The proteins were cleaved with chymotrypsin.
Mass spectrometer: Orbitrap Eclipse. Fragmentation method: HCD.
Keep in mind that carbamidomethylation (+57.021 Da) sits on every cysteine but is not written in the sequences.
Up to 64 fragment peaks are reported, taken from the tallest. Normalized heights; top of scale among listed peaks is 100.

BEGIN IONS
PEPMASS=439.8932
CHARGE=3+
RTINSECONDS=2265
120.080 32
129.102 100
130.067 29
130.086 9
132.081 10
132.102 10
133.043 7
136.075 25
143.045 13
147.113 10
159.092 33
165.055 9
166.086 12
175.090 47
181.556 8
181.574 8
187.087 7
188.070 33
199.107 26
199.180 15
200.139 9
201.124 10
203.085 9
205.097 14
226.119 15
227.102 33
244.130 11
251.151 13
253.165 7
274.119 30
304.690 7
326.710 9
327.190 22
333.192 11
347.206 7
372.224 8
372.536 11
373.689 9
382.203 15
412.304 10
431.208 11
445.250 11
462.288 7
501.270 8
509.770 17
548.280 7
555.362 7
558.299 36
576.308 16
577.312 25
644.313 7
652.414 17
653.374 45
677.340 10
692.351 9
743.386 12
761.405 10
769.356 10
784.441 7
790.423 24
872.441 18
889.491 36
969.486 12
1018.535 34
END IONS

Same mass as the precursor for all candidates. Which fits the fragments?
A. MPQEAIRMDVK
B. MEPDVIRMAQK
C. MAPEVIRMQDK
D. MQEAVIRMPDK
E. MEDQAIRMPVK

C: MAPEVIRMQDK.

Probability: 0.99
Interpreted peaks: y1-H2O = 129.102; y1-NH3 = 130.086; y1 = 147.113; a2 = 175.090; y3-NH3 2+ = 187.087; b2 = 203.085; y2-H2O = 244.130; y9 3+ = 372.536; y7 2+ = 445.250; y8 2+ = 509.770; y9 2+ = 558.299; y5 = 677.340; y6 = 790.423; y7 = 889.491; y8 = 1018.535